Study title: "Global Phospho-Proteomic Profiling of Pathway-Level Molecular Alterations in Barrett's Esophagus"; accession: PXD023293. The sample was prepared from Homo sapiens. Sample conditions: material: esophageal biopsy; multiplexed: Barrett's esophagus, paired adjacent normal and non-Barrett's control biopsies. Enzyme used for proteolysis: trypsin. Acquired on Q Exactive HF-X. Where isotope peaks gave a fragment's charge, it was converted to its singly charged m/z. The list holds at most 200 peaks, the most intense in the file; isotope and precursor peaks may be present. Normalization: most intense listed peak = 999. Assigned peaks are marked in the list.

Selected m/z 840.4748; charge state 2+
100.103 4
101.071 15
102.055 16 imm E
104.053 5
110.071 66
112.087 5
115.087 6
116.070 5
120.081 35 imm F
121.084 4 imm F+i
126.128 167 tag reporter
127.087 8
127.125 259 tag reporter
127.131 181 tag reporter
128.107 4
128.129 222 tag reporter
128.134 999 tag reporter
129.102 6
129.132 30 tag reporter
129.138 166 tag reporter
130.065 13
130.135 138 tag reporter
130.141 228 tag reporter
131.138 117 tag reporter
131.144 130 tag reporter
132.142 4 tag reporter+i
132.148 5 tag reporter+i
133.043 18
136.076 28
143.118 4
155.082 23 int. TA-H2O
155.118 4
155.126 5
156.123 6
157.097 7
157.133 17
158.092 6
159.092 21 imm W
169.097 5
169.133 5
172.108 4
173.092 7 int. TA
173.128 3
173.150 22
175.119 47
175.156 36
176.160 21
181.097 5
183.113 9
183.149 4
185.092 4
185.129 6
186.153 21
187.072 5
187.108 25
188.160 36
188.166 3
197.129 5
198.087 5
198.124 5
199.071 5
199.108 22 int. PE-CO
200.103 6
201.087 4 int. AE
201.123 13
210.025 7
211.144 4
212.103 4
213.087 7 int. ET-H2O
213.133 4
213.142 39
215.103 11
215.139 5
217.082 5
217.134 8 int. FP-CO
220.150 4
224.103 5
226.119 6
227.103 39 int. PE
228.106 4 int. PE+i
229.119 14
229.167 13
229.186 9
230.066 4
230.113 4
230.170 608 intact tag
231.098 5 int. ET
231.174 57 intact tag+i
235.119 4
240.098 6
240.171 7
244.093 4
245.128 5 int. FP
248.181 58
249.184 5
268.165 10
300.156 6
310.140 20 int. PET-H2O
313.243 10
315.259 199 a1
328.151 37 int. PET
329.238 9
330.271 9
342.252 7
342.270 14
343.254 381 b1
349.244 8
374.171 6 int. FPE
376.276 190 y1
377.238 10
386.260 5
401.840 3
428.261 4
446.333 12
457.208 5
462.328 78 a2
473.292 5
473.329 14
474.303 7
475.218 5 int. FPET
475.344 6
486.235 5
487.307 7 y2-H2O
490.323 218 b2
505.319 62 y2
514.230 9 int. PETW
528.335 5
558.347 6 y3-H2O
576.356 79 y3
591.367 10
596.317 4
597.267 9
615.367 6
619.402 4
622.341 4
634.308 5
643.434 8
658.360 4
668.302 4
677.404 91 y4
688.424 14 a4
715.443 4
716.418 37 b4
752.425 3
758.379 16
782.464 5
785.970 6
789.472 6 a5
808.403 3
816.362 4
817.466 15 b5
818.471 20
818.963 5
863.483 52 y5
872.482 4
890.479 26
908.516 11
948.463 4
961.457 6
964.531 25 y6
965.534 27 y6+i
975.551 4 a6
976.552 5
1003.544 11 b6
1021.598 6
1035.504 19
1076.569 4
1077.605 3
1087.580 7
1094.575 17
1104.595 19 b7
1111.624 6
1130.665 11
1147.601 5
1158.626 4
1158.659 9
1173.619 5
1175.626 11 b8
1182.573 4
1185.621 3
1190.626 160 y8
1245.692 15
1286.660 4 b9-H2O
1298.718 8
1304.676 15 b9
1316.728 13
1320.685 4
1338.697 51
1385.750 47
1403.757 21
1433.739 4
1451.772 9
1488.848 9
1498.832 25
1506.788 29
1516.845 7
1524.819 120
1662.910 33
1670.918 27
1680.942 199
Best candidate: [TMT6plex]-LFPETWTAEK[TMT6plex] (confident)
Modifications: a TMT 6/10/11-plex tag on the N-terminus and a TMT 6/10/11-plex tag on K10
Calculated mass: 1678.9336 Da
Mass error: +0.9 ppm
Share of listed intensity explained: 74%
From protein: NADH dehydrogenase [ubiquinone] 1 alpha subcomplex assembly factor 4 (NDUFAF4, Q9P032)
Position in protein: 128-137
Taxon: Homo sapiens